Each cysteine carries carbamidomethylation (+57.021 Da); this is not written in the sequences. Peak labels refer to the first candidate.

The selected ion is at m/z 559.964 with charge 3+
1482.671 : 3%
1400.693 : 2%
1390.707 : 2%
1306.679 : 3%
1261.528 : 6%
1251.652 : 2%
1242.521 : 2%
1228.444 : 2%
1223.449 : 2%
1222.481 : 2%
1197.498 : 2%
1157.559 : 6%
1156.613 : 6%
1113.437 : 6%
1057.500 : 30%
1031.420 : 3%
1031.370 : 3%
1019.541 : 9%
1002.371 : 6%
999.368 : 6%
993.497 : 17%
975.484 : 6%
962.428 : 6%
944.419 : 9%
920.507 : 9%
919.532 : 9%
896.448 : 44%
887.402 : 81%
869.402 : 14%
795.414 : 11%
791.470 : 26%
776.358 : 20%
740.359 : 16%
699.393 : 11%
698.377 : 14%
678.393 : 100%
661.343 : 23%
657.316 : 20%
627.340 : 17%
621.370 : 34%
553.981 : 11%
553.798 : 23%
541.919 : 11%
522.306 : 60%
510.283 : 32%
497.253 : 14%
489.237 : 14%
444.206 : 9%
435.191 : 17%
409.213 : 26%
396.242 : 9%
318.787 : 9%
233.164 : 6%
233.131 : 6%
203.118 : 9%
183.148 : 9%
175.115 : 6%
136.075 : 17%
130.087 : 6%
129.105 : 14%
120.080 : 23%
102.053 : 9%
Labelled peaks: 409.213 is y3, 522.306 is y4, 621.370 is y5, 678.393 is y6, 791.470 is y7, 396.242 is y7++, 920.507 is y8, 657.316 is b6, 887.402 is b8, 444.206 is b8++, 1057.500 is b10, 795.414 is y14-NH3++, 740.359 is b7-H2O, 869.402 is b8-H2O, 1251.652 is b12-H2O, 102.053 is imm E, 120.080 is imm F, 136.075 is imm Y
Proposed peptide: AHMGIFTELGVLYAR
Est. probability: 0.99
Next best: none in contention
Modified residues: none
Formula: C77H120N20O20S
Monoisotopic mass: 1676.8708 Da
Intensity explained: 53%
Cleavages seen: 7 of 14

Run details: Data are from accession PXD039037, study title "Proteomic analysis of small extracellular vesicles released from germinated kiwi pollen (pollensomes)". Material from Actinidia chinensis was analysed. The peptides come from proteins digested with trypsin. Note that the instrument was TripleTOF 6600.